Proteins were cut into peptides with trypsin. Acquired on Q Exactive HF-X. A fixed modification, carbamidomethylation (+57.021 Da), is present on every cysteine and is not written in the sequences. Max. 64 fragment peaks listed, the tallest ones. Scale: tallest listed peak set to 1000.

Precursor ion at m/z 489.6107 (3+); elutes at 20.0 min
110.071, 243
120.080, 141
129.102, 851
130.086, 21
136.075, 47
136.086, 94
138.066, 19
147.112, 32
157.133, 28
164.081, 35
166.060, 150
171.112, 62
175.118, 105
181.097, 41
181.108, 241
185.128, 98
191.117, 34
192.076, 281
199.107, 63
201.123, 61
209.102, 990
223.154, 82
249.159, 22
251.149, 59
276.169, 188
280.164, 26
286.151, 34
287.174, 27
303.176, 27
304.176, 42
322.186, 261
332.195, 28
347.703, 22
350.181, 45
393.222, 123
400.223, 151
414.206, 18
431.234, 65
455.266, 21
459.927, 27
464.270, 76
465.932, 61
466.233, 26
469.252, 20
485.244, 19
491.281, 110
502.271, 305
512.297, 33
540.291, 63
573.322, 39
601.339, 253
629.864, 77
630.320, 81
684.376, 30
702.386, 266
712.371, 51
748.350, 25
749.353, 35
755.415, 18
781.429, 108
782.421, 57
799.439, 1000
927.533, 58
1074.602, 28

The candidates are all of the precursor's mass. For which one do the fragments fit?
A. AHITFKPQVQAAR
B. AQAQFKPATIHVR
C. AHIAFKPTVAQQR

Candidate C: AHIAFKPTVAQQR.

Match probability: 99%
Ions assigned: 110.07 is immonium H, 120.08 is immonium F, 157.13 is int IA-CO, 171.11 is int VA, 175.12 is y1, 181.10 is int PT-H2O, 181.11 is a2, 185.13 is int IA, 199.11 is int PT, 201.12 is int TV, 209.10 is b2, 223.15 is int HI-CO, 251.15 is int HI, 276.17 is int FK, 286.15 is y2-NH3, 303.18 is y2, 304.18 is b3-H2O, 322.19 is b3, 332.20 is int IAF, 393.22 is b4, 400.22 is y7 2+, 414.21 is y3-NH3, 431.23 is y3, 455.27 is y8-H2O 2+, 464.27 is y8 2+, 465.93 is y12 3+, 469.25 is int HIAF, 485.24 is y4-NH3, 502.27 is y4, 512.30 is a5, 540.29 is b5, 573.32 is y10 2+, 601.34 is y5, 629.86 is y11 2+, 684.38 is y6-H2O, 702.39 is y6, 781.43 is y7-H2O, 799.44 is y7, 927.53 is y8, 1074.60 is y9